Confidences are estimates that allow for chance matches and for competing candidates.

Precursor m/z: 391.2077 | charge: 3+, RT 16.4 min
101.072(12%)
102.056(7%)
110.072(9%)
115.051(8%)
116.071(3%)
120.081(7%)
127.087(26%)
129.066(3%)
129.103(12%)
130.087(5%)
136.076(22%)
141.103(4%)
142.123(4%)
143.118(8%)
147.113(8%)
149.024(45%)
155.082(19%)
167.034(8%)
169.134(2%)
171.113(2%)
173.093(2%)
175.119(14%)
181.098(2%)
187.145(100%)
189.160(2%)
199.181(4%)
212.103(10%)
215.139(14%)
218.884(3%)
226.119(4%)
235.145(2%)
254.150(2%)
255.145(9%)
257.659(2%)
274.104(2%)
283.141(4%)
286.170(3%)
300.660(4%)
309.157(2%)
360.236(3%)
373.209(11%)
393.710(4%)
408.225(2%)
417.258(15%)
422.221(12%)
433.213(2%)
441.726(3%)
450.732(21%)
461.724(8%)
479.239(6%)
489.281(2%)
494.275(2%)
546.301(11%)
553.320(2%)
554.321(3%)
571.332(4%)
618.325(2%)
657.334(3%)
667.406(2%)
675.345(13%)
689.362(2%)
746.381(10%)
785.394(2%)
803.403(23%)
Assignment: TLGPGAEEK[+114.0429]R - confident, 99%
Calculated mass: 1170.5993 Da
Error: +1.7 ppm
Explained intensity: 59%
Source protein: Pleckstrin homology domain-containing family A member 5 (PLEKHA5, Q9HAU0)
Position in protein: 483-492
Stretches of unproven order: T1-L2
What each peak is:
187.145 → a2+
127.087 → GP-CO internal
803.403 → y6+
450.732 → y7++
155.082 → GP internal
417.258 → y2+
175.119 → y1+
215.139 → b2+
675.345 → y4+
101.072 → GA-CO internal
546.301 → y3+
212.103 → GPG internal
746.381 → y5+
143.118 → LG-CO internal
102.056 → imm(E)
479.239 → y8++
283.141 → GPGA internal
226.119 → PGA internal
441.726 → y7-H2O++
657.334 → y4-H2O+
129.066 → GA internal
171.113 → LG internal
254.150 → b3-H2O+
785.394 → y6-H2O+
408.225 → b5-H2O+

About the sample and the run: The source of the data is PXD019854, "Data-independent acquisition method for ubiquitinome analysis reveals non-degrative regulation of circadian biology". Sample species: Homo sapiens. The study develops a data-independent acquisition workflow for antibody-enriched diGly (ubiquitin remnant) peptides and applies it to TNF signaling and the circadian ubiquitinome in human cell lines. The sample: strain: U2OS; material: cells; treatment: MG132 (proteasome inhibitor); dose: 10 µM; time: 4 h; medium: DMEM with 10% fetal bovine serum; extract: diGly (K-ε-GG) antibody enrichment; fraction: pool P2. The protease used was trypsin. The fragmentation method was HCD, and the measurements were made on Q Exactive.